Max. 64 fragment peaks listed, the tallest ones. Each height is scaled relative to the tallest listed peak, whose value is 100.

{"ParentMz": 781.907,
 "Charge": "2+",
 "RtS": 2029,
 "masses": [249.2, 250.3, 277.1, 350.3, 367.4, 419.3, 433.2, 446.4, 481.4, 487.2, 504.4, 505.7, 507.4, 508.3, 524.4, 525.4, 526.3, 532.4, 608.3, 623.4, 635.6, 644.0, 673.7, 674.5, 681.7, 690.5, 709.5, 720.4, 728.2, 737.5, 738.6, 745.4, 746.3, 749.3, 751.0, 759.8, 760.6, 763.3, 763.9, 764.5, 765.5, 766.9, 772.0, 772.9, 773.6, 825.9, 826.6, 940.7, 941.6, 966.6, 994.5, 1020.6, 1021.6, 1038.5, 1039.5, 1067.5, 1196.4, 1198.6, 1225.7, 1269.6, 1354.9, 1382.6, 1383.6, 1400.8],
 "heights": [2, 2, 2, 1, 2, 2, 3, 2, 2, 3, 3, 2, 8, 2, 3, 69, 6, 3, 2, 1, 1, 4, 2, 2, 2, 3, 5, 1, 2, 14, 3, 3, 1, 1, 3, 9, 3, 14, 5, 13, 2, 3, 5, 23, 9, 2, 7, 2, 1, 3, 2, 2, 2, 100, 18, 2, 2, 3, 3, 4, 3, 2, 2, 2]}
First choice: YIASTQR[Label:13C(6)]PDGTWR[Label:13C(6)] (almost certain, 99%)
Modified residues: a heavy SILAC label on R7 and a heavy SILAC label on R13
Matched intensity: 64%
Assigned peaks: y4+ (525.4) | y6+ (737.5) | y11++ (644.0) | b7+ (826.6) | b9+ (1038.5) | b12+ (1382.6) | y4-H2O+ (507.4) | y10-NH3+ (1198.6) | b9-H2O+ (1020.6) | a2+ (249.2) | a12+ (1354.9) | precursor-H2O++ (772.9) | y4+ 13C (526.3) | y6+ 13C (738.6) | b9+ 13C (1039.5) | b12+ 13C (1383.6)

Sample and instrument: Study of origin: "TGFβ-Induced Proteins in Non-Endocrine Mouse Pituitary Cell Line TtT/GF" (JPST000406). The sample was prepared from Mus musculus. The sample: strain: TtT/GF; material: cultured cells; silac mix: vehicle (light) and TGFβ (heavy); fraction: fraction 21. Proteolysis: trypsin. Source instrument: LTQ Orbitrap. Fragment tolerance: 0.5 m/z.